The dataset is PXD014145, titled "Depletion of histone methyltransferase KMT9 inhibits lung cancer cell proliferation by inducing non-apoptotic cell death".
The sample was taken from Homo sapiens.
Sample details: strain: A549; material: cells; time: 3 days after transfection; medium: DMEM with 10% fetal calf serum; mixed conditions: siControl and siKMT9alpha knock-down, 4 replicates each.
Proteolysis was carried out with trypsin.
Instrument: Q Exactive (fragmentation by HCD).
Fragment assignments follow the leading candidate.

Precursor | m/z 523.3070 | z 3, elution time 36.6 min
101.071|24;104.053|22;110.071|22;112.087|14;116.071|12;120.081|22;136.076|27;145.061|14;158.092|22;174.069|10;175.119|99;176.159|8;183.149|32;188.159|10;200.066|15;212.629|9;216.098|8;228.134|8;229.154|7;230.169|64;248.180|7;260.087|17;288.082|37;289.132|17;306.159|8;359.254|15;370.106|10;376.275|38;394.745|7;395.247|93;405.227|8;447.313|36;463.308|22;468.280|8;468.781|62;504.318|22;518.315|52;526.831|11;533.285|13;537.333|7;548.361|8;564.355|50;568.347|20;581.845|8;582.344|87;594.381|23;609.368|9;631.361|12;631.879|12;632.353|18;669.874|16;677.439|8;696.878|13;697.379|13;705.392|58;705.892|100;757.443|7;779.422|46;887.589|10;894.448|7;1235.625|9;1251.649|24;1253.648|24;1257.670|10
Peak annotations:
* 175.119 = y1 +R
* 306.159 = y2 +M
* 405.227 = y3 +V
* 533.285 = y4 +Q
* 632.353 = y5 +V
* 779.422 = y6 +F
* 894.448 = y7 +D
* 395.247 = b3++ +[+229.1629]-SK[+229.1629]D
* 468.781 = b4++ +F
* 518.315 = b5++ +V
* 582.344 = b6++ +Q
* 631.879 = b7++ +V
* 158.092 = y1-NH3
* 289.132 = y2-NH3
* 101.071 = immonium Q
* 104.053 = immonium M
* 112.087 = immonium R-NH3
* 120.081 = immonium F
* 230.169 = tag ion
Suggested sequence: [+229.1629]-SK[+229.1629]DFVQVMR
Confidence: 0.99
Alternative assignments: none in contention
Modified residues: a TMT 6/10/11-plex tag on the N-terminus and a TMT 6/10/11-plex tag on K2
Formula: C64[13C]8H120N16[15N]2O18S
Calculated monoisotopic mass: 1566.8958 Da
Error: +2.2 ppm
Matched intensity: 45%
Cleavages seen: 7 of 8
From protein: DNA-dependent protein kinase catalytic subunit (PRKDC, P78527)
Species: Homo sapiens
Order not fixed by the main ion series: S1-K2